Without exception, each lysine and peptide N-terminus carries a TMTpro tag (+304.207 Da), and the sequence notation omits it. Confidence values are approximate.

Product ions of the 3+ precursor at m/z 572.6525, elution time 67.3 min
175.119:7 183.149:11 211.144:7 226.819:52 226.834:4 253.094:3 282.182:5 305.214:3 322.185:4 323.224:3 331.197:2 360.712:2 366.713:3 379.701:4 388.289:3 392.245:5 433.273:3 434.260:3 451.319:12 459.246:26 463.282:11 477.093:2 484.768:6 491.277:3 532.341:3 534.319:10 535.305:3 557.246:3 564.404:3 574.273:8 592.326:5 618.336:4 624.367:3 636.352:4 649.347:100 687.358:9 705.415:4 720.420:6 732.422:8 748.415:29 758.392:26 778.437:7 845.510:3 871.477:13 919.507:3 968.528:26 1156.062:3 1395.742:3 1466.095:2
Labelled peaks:
- y1, 175.119
- int. PL-CO, 183.149
- int. PL, 211.144
- int. DH, 253.094
- int. PLA, 282.182
- tag ion, 305.214
- y2, 322.185
- y6++, 379.701
- b1, 392.245
- y3, 459.246
- b2, 463.282
- y8++, 484.768
- b3, 534.319
- y4-NH3, 557.246
- y4, 574.273
- b4, 649.347
- y5, 687.358
- a5, 720.420
- b5, 748.415
- y6, 758.392
- y7, 871.477
- y8, 968.528
Rank 1: SAADVPLAIDHFR (99%)
Mods: only the fixed ones; Formula: C71[13C]7H123N19[15N]2O22; Precursor mass error: +1.7 ppm; Intensity explained: 68%; Cleavages seen: 12 of 12

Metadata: Cleavage enzyme: trypsin. Instrument = Orbitrap Fusion Lumos.